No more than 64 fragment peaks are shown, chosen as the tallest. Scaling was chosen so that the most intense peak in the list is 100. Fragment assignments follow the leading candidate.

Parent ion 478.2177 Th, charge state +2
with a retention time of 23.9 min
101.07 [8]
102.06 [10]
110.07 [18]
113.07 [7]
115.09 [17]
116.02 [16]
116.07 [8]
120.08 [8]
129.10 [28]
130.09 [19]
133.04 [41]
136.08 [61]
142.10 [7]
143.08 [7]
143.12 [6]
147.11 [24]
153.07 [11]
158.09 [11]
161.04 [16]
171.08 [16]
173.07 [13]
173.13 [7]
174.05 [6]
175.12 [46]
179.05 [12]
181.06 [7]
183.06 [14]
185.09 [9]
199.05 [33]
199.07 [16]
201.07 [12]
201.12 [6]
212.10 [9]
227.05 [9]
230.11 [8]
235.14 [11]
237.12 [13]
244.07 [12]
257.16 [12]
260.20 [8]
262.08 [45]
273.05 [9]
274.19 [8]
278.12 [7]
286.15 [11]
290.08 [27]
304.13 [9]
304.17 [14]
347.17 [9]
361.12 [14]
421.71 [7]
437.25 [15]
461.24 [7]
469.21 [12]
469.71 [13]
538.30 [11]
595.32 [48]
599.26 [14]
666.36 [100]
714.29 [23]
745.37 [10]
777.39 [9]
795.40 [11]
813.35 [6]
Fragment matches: 175.12 y1 +R, 274.19 y2 +V, 437.25 y3 +Y, 538.30 y4 +T, 595.32 y5 +G, 666.36 y6 +A, 795.40 y7 +E, 290.08 b2 +C[Carbamidomethyl]E, 361.12 b3 +A, 158.09 y1-NH3, 257.16 y2-NH3, 777.39 y7-H2O, 133.04 a1, 262.08 a2, 469.21 precursor-H2O^2+, 212.10 int. AGT-H2O, 230.11 int. AGT, 102.06 immonium E, 136.08 immonium Y, 469.71 precursor-H2O^2+ isotope
Top hit: C[Carbamidomethyl]EAGTYVR
Estimated confidence: high
Calculated monoisotopic mass: 954.4229 Da; Precursor mass error: -2.2 ppm; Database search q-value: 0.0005; From protein: Putative H/ACA ribonucleoprotein complex subunit 4 (Bm8359, A0A1P6CDC2); Residues: 208-215; Protein's organism: Brugia malayi; Precursor neutral mass: 954.421 Da

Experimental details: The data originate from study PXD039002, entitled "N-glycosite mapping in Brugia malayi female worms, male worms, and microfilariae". The sample comes from Brugia malayi. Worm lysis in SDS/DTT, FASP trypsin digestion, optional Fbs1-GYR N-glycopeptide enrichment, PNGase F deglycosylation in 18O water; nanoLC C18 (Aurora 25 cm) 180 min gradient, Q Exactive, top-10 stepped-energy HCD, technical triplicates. Conditions of this sample: material: microfilariae; time: microfilariae; treatment: PNGase F deglycosylation in 18O water; extract: total tryptic peptides (no enrichment). For digestion, trypsin was used. Setup: Q Exactive, HCD.